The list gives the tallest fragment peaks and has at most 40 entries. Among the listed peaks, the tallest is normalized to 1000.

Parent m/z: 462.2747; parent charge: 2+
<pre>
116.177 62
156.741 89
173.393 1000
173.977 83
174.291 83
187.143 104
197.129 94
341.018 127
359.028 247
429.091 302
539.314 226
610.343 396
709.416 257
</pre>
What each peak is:
y5	539.314
y6	610.343
y7	709.416
b2-H2O	197.129
a2	187.143
Proposed sequence: LTVAGLGHR - good
PTMs: none | Calculated mass: 922.5348 Da | Mass error: -0.0 ppm | Explained intensity: 35% | Source protein: Coproheme decarboxylase (FEAC_07300, A0A0D8FWF2) | Residues: 65-73 | Neutral mass: 922.535 Da | Stretches of unproven order: L1-T2, G5-R9

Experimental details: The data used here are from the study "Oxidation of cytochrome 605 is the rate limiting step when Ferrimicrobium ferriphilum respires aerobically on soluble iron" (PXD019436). This sample is of Ferrimicrobium acidiphilum DSM 19497 origin. Conditions of this sample: run type: fraction series; strain: DSM 19497; material: cells; fraction: basic reverse phase fraction 12. Peptides were produced with trypsin as the protease. These are HCD spectra acquired on Orbitrap Fusion.